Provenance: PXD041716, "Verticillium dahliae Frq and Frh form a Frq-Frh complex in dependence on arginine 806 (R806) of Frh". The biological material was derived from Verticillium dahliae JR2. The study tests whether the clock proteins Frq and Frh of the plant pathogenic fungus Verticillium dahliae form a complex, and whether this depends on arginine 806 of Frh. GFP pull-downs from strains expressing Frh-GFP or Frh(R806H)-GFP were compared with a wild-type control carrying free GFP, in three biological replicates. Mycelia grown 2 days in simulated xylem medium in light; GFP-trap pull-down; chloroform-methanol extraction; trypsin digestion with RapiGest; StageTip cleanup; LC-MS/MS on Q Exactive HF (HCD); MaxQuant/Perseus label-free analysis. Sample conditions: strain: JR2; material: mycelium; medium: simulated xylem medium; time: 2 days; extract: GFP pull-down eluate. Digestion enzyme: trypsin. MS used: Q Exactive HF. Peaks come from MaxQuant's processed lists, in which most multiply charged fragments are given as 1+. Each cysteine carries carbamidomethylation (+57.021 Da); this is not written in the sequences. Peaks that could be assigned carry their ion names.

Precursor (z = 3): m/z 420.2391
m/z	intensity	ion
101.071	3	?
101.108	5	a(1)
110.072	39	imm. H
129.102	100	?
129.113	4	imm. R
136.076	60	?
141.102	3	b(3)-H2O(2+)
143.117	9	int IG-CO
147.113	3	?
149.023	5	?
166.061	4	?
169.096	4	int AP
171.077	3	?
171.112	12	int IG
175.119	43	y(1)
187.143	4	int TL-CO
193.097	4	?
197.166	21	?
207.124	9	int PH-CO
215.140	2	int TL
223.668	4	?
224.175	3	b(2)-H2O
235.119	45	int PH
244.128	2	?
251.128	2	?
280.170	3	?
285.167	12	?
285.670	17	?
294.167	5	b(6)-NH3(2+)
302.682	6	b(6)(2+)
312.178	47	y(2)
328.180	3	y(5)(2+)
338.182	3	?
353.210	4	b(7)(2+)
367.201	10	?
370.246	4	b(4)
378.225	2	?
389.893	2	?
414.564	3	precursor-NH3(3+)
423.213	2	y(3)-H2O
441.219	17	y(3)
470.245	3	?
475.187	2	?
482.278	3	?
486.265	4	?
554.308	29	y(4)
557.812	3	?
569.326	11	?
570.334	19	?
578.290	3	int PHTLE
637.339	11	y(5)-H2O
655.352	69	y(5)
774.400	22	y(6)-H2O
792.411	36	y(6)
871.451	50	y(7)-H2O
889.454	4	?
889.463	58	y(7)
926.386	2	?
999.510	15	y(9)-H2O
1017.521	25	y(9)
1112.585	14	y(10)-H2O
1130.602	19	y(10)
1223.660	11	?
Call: KIGAPHTLEHR - 0.99
Elemental formula: C55H91N19O15
Calculated monoisotopic mass: 1257.6942 Da
Precursor error: +1.0 ppm
Backbone bonds with an ion: 9 of 10
Source protein: Inorganic pyrophosphatase (BJF96_g1998, A0A2J8CCJ2)
Protein positions: 9-19
Taxon: Verticillium dahliae
Neutral mass: 1257.695 Da
Order not fixed by the main ion series: G3-A4